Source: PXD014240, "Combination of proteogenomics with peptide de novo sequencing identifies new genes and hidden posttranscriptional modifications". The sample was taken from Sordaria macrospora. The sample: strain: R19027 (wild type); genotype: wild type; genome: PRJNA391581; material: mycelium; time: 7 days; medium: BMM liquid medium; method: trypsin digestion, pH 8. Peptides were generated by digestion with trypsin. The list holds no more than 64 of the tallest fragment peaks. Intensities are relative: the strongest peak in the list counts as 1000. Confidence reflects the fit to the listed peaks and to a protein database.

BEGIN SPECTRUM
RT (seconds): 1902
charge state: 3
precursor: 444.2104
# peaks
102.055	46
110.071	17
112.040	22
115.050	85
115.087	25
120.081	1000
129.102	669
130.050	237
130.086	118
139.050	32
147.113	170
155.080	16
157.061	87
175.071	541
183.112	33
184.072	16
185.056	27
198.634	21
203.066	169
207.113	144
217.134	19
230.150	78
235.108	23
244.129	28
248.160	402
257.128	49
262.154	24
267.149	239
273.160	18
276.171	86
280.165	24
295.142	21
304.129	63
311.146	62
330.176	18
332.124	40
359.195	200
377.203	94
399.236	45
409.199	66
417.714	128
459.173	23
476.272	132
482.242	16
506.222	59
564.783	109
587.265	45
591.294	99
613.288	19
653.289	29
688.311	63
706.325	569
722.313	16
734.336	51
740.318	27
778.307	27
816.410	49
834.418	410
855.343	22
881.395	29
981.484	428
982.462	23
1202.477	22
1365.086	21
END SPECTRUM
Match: DSFFKDDVETK
Posterior probability: 0.99
PTMs: none | Elemental formula: C59H87N13O22 | Monoisotopic mass: 1329.6089 Da | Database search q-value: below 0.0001 | Protein: SH3 domain-containing protein (SMACR_00099, A0A8S8ZVL5) | Precursor neutral mass: 1329.609 Da | Stretches of unproven order: D1-S2
Identified fragments: 102.055 -> immonium E | 120.081 -> immonium F | 129.102 -> y1-H2O+ | 130.086 -> y1-NH3+ | 147.113 -> y1+ | 175.071 -> a2+ | 185.056 -> b2-H2O+ | 203.066 -> b2+ | 207.113 -> internal SF-CO | 230.150 -> y2-H2O+ | 235.108 -> internal SF | 244.129 -> internal KD | 248.160 -> y2+ | 267.149 -> internal FF-CO | 276.171 -> internal FK | 295.142 -> internal FF | 332.124 -> b3-H2O+ | 359.195 -> y3-H2O+ | 377.203 -> y3+ | 409.199 -> y7-NH3++ | 417.714 -> y7++ | 459.173 -> internal DDVE | 476.272 -> y4+ | 482.242 -> y8-H2O++ | 506.222 -> internal FKDD | 564.783 -> y9++ | 591.294 -> y5+ | 688.311 -> y6-H2O+ | 706.325 -> y6+ | 722.313 -> b6-H2O+ | 740.318 -> b6+ | 816.410 -> y7-H2O+ | 834.418 -> y7+ | 855.343 -> b7+ | 981.484 -> y8+